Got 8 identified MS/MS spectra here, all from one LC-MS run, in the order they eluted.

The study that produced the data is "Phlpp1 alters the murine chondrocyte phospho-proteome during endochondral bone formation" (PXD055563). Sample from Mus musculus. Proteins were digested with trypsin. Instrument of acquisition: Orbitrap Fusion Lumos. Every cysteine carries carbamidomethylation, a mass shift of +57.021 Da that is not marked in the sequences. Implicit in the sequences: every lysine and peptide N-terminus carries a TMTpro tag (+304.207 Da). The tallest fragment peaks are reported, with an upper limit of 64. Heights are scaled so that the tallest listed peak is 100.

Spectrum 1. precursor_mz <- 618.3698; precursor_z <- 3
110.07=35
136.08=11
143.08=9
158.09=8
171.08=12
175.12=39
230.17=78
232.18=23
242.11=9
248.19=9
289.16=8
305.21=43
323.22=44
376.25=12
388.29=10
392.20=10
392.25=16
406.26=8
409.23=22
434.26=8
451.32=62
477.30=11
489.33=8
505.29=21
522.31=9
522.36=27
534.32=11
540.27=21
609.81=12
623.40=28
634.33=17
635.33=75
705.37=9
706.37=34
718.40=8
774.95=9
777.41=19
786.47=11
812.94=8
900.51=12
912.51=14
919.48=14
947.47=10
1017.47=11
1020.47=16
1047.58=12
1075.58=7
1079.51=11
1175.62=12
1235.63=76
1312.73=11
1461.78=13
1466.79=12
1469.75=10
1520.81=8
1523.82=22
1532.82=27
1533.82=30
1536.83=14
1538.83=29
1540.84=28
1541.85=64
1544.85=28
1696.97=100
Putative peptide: SKENYTAK
Confidence: probable
Neutral mass: 1852.088 Da
Assigned peaks: y1+ (451.32), y2+ (522.36), y3+ (623.40), y4+ (786.47), y5+ (900.51), b1+ (392.25), b3++ (477.30), b4++ (534.32), imm(Y) (136.08), cleaved tag (305.21)

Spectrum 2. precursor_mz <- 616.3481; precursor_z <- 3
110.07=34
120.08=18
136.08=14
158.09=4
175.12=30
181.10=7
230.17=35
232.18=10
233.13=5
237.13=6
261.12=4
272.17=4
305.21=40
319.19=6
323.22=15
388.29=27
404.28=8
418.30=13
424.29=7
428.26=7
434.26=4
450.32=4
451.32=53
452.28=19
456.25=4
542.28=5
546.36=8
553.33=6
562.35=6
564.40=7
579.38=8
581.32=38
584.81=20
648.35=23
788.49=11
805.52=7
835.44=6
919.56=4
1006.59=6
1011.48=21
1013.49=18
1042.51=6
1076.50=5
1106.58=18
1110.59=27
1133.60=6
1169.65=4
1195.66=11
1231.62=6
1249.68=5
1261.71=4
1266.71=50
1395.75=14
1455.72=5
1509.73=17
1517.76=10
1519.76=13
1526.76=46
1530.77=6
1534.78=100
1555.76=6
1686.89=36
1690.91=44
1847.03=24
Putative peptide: FEPYSNPTKR
Confidence: secure
Neutral mass: 1846.022 Da
Assigned peaks: y1+ (175.12), y4+ (805.52), y5+ (919.56), y6+ (1006.59), y7+ (1169.65), y8+ (1266.71), y9+ (1395.75), b1+ (452.28), b2+ (581.32), b6+ (1042.51), y1-NH3+ (158.09), y4-NH3+ (788.49), y8-NH3+ (1249.68), a1+ (424.29), a2+ (553.33), precursor+ (1847.03), imm(F) (120.08), imm(Y) (136.08), cleaved tag (305.21)

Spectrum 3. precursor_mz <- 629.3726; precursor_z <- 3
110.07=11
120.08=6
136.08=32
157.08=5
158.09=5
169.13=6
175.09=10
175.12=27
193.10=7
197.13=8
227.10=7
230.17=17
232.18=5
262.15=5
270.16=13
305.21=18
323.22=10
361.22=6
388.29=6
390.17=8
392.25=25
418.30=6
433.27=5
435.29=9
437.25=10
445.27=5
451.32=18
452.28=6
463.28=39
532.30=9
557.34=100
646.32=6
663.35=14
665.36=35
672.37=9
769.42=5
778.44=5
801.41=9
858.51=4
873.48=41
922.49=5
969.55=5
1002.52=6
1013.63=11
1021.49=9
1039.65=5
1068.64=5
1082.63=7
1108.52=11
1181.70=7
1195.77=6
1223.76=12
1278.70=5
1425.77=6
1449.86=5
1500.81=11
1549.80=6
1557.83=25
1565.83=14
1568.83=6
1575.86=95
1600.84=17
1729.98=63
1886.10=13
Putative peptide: FKEPLPEYVR
Confidence: secure
Neutral mass: 1885.096 Da
Assigned peaks: y1+ (175.12), y3+ (437.25), y5+ (663.35), y7+ (873.48), y8+ (1002.52), b1+ (452.28), b3+ (1013.63), b5+ (1223.76), b7+ (1449.86), y1-NH3+ (158.09), y5-NH3+ (646.32), a5+ (1195.77), precursor+ (1886.10), imm(F) (120.08), imm(Y) (136.08), cleaved tag (305.21)

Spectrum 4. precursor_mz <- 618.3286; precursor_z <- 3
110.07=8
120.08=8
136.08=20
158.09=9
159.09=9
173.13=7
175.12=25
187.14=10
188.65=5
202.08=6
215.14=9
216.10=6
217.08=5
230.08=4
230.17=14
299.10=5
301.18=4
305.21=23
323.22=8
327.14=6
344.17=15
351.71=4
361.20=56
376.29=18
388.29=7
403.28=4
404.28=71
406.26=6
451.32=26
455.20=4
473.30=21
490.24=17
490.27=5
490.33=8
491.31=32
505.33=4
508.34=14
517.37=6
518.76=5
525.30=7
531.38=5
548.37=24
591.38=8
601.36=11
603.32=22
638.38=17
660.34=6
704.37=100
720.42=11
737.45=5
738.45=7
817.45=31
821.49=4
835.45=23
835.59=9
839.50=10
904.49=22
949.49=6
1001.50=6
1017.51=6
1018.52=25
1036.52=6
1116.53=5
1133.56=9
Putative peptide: VSQTDNSITLEWR
Confidence: secure
Neutral mass: 1851.964 Da
Assigned peaks: y1+ (175.12), y2+ (361.20), y3+ (490.24), y4+ (603.32), y5+ (704.37), y6+ (817.45), y7+ (904.49), y8+ (1018.52), y9+ (1133.56), b1+ (404.28), b2+ (491.31), b4+ (720.42), b5+ (835.45), b6+ (949.49), b7+ (1036.52), y1-NH3+ (158.09), y2-NH3+ (344.17), y8-NH3+ (1001.50), y9-NH3+ (1116.53), b2-H2O+ (473.30), b3-H2O+ (601.36), a1+ (376.29), a3+ (591.38), int(IT-CO) (187.14), int(NS) (202.08), int(IT) (215.14), int(SQ) (216.10), int(TD) (217.08), int(DN) (230.08), imm(W) (159.09), cleaved tag (305.21)

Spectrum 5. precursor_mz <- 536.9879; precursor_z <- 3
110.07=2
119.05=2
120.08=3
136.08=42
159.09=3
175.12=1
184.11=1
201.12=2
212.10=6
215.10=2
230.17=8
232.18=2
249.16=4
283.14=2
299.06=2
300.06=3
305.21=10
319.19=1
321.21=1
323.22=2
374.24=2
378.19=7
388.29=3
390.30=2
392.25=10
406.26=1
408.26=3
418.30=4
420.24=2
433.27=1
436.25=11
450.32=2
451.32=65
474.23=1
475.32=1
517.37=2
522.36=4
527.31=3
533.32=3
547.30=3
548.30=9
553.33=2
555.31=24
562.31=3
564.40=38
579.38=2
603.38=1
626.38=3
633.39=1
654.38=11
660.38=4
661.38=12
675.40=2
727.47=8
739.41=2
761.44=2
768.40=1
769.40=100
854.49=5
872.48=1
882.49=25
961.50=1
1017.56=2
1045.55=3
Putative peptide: SYVDLYLK
Confidence: secure
Neutral mass: 1607.942 Da
Assigned peaks: y1+ (451.32), y2+ (564.40), y3+ (727.47), b1+ (392.25), b2+ (555.31), b3+ (654.38), b4+ (769.40), b5+ (882.49), b6+ (1045.55), a2+ (527.31), a3+ (626.38), a5+ (854.49), a6+ (1017.56), int(VD) (215.10), imm(Y) (136.08), cleaved tag (305.21)

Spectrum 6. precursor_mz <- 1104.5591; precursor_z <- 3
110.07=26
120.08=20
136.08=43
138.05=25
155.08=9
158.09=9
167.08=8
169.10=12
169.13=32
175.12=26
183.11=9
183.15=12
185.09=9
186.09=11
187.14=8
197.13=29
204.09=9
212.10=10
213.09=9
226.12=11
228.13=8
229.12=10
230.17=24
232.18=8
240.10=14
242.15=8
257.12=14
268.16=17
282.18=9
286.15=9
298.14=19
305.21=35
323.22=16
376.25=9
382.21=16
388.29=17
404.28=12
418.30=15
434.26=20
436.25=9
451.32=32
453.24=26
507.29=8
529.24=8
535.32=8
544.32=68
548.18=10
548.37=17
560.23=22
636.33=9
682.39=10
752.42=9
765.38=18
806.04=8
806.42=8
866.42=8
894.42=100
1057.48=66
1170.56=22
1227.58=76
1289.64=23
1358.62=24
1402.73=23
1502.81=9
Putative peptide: EMAEEYLGMPVANAVISVPAEFDLQQR
Confidence: secure
Neutral mass: 3310.655 Da
Assigned peaks: y1+ (175.12), y4+ (544.32), y6+ (806.42), y11+ (1289.64), y12+ (1402.73), b1+ (434.26), b3+ (636.33), b4+ (765.38), b5+ (894.42), b6+ (1057.48), b7+ (1170.56), b8+ (1227.58), b9+ (1358.62), y1-NH3+ (158.09), y2-NH3+ (286.15), a5+ (866.42), int(PA) (169.10), int(PV-CO) (169.13), int(AN) (186.09), int(PV) (197.13), int(DL) (229.12), int(LQ) (242.15), int(QQ) (257.12), int(PVA) (268.16), int(PAE) (298.14), int(PVAN) (382.21), int(PVANA) (453.24), int(PAEFD) (560.23), imm(F) (120.08), imm(Y) (136.08), cleaved tag (305.21)

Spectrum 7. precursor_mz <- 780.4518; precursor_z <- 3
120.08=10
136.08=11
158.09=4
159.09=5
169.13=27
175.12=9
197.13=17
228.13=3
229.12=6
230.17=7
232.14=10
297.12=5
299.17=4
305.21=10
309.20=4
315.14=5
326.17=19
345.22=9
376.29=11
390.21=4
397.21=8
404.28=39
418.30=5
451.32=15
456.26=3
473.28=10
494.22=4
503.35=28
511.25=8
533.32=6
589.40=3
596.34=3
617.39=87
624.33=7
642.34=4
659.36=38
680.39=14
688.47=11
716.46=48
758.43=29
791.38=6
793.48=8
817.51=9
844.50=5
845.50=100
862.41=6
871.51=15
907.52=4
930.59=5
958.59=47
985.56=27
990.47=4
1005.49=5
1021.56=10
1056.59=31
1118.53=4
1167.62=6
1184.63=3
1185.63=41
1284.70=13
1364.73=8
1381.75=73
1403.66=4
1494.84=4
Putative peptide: VVNVELPVEANLVWQLGR
Confidence: secure
Neutral mass: 2338.334 Da
Assigned peaks: y1+ (175.12), y2+ (232.14), y3+ (345.22), y4+ (473.28), y5+ (659.36), y6+ (758.43), y7+ (871.51), y8+ (985.56), y9+ (1056.59), y10+ (1185.63), y11+ (1284.70), y12+ (1381.75), y13+ (1494.84), b1+ (404.28), b2+ (503.35), b3+ (617.39), b4+ (716.46), b5+ (845.50), b6+ (958.59), y1-NH3+ (158.09), y4-NH3+ (456.26), y5-NH3+ (642.34), y10-H2O+ (1167.62), y12-NH3+ (1364.73), a1+ (376.29), a3+ (589.40), a4+ (688.47), a5+ (817.51), a6+ (930.59), int(PV-CO) (169.13), int(PV) (197.13), int(NL) (228.13), int(VE) (229.12), int(ANL) (299.17), int(WQ) (315.14), int(PVE) (326.17), int(PVEA) (397.21), int(PVEAN) (511.25), int(PVEANL) (624.33), imm(W) (159.09), cleaved tag (305.21)

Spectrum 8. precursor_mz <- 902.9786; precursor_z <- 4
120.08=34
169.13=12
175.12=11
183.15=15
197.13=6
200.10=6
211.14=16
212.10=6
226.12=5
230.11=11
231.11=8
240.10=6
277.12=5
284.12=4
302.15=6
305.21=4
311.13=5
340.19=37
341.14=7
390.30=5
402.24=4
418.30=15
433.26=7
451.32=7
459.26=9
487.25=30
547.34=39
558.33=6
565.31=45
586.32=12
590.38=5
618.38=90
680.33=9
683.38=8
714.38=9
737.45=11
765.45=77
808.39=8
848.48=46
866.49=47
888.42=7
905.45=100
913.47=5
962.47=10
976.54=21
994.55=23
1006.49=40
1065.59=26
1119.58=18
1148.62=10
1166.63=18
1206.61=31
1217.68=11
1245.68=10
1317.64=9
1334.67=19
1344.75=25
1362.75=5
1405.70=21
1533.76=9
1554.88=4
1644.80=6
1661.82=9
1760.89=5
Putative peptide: LEAFTQATPVPLEFVQQAQSLTPQDYNLR
Confidence: secure
Neutral mass: 3607.885 Da
Assigned peaks: y1+ (175.12), y3+ (402.24), y4+ (565.31), y5+ (680.33), y6+ (808.39), y7+ (905.45), y8+ (1006.49), y9+ (1119.58), y10+ (1206.61), y11+ (1334.67), y12+ (1405.70), y13+ (1533.76), y14+ (1661.82), y15+ (1760.89), b1+ (418.30), b2+ (547.34), b3+ (618.38), b4+ (765.45), b5+ (866.49), b6+ (994.55), b7+ (1065.59), b8+ (1166.63), b10+ (1362.75), y7-NH3+ (888.42), y11-NH3+ (1317.64), y14-NH3+ (1644.80), b5-H2O+ (848.48), b6-H2O+ (976.54), b8-H2O+ (1148.62), b9-H2O+ (1245.68), b10-H2O+ (1344.75), b12-H2O+ (1554.88), a1+ (390.30), a3+ (590.38), a4+ (737.45), int(PV-CO) (169.13), int(PL-CO) (183.15), int(PV) (197.13), int(QA) (200.10), int(PL) (211.14), int(TQ-H2O) (212.10), int(PQ) (226.12), int(TQ) (230.11), int(EF) (277.12), int(PLE) (340.19), int(PQD) (341.14), int(PLEF) (487.25), int(PLEFV) (586.32), int(PVPLEF) (683.38), int(PLEFVQ) (714.38), imm(F) (120.08), cleaved tag (305.21)